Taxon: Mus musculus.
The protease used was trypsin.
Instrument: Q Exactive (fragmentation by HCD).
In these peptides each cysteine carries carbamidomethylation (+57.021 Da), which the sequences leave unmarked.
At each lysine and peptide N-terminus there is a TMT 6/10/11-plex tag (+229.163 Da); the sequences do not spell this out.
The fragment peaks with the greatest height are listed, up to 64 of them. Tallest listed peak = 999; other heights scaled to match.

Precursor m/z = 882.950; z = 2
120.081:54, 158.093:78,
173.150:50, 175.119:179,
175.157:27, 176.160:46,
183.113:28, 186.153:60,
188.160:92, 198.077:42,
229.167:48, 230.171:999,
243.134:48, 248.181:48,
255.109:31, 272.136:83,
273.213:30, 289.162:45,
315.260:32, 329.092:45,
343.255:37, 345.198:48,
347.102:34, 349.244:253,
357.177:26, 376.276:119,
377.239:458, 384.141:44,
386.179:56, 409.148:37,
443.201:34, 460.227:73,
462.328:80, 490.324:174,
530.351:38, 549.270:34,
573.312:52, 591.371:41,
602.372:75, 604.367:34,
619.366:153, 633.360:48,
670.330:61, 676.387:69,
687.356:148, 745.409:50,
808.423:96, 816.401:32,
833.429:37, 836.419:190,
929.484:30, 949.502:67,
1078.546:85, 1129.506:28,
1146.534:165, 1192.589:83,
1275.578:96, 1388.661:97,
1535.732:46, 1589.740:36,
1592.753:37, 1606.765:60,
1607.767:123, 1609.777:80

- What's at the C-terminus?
  It is arginine (R).

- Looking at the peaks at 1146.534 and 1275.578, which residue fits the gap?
  The interval measures 129.044 and matches glutamate (E), residue mass 129.043.

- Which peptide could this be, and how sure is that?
  FIEGCLENLGNNR (99%)

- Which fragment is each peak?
  imm F = 120.081; y1-NH3 = 158.093; y1 = 175.119; whole tag = 230.171; int(IE) = 243.134; y2-NH3 = 272.136; y2 = 289.162; int(EGC-H2O) = 329.092; int(EGC) = 347.102; a1 = 349.244; int(LEN) = 357.177; b1 = 377.239; y3-NH3 = 386.179; y4-NH3 = 443.201; y4 = 460.227; a2 = 462.328; b2 = 490.324; y5 = 573.312; a3 = 591.371; b3 = 619.366; y6-NH3 = 670.330; b4 = 676.387; y6 = 687.356; a5 = 808.423; y7 = 816.401; b5 = 836.419; y8 = 929.484; b6 = 949.502; b7 = 1078.546; y10-NH3 = 1129.506; y10 = 1146.534; b8 = 1192.589; y11 = 1275.578; y12 = 1388.661

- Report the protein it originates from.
  Ubiquitin carboxyl-terminal hydrolase 34 (Usp34, Q6ZQ93), residues 940 to 952.

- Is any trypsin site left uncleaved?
  Zero missed sites.

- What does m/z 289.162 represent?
  Assignment for m/z 289.162: y2, i.e. the last 2 residues (NR), charge 1+.